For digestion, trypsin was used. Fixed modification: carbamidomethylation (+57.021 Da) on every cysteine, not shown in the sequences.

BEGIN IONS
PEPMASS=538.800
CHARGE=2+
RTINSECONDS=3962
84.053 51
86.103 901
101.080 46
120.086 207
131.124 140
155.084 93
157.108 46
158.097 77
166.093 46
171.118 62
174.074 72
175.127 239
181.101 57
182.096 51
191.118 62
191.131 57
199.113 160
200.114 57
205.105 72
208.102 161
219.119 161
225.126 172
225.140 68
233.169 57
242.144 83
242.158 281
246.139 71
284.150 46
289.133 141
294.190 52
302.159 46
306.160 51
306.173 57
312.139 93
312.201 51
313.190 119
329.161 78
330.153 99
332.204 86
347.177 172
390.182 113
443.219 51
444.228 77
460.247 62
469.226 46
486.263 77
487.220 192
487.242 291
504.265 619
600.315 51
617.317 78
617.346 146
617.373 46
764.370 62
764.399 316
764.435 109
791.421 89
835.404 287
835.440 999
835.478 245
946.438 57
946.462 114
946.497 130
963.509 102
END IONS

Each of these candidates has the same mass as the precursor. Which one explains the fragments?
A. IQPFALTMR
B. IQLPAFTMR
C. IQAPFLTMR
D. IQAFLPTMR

IQAFLPTMR, option D.

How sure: confident, 99%
Fragment ions: [(157.108, "y1-H2O"), (158.097, "y1-NH3"), (225.126, "b2-NH3"), (242.144, "b2"), (289.133, "y2-NH3"), (306.160, "y2"), (312.139, "internal-PTM-H2O"), (313.190, "b3"), (330.153, "internal-PTM"), (347.177, "internal-QAF"), (390.182, "y3-NH3"), (443.219, "b4-NH3"), (460.247, "b4"), (486.263, "y4-H2O"), (487.242, "y4-NH3"), (504.265, "y4"), (600.315, "y5-NH3"), (617.346, "y5"), (764.399, "y6"), (835.440, "y7"), (946.497, "y8-NH3"), (963.509, "y8")]